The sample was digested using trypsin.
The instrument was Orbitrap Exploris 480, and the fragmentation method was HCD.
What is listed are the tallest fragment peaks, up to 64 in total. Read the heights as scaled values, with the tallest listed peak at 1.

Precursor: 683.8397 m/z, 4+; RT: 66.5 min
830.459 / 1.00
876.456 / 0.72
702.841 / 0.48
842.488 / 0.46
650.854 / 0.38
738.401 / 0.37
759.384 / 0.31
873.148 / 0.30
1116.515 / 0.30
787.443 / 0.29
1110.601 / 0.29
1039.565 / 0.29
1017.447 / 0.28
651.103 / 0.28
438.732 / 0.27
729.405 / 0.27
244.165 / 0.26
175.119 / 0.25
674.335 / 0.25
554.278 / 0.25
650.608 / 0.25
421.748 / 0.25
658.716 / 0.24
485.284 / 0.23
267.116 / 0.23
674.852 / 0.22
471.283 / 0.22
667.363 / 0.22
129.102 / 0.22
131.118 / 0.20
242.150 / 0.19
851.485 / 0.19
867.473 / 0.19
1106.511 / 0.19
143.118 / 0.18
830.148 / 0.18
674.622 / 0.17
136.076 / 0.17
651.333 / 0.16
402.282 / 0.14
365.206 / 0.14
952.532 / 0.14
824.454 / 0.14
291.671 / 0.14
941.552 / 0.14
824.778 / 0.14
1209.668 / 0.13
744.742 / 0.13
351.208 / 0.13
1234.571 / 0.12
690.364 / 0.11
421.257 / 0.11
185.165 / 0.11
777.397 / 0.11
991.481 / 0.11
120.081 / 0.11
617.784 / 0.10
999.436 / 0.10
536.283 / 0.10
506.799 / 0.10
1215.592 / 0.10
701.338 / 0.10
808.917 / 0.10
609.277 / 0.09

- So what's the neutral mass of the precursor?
  Using (m/z − 1.00728) × 4, the mass is 2731.330 Da.

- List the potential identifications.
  {"MYVAHVGDSGVVLGIQDDPKDDFVR": "very strong"}

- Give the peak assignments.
  120.081 [immonium F], 136.076 [immonium Y], 175.119 [y1], 267.116 [a2], 421.257 [y3], 438.732 [y7++], 536.283 [y4], 609.277 [y10-NH3++], 617.784 [y10++], 674.335 [y11++], 701.338 [b6], 702.841 [y12++], 759.384 [y13++], 808.917 [y14++], 876.456 [y7], 991.481 [y8], 999.436 [b10-H2O], 1017.447 [b10], 1106.511 [y9], 1116.515 [b11], 1215.592 [b12], 1234.571 [y10]

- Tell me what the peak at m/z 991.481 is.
  It is y8 at m/z 991.481: the last 8 residues (DPKDDFVR), charge 1+.

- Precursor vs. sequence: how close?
  m/z calculated: 683.8392. Resulting error: +0.8 ppm.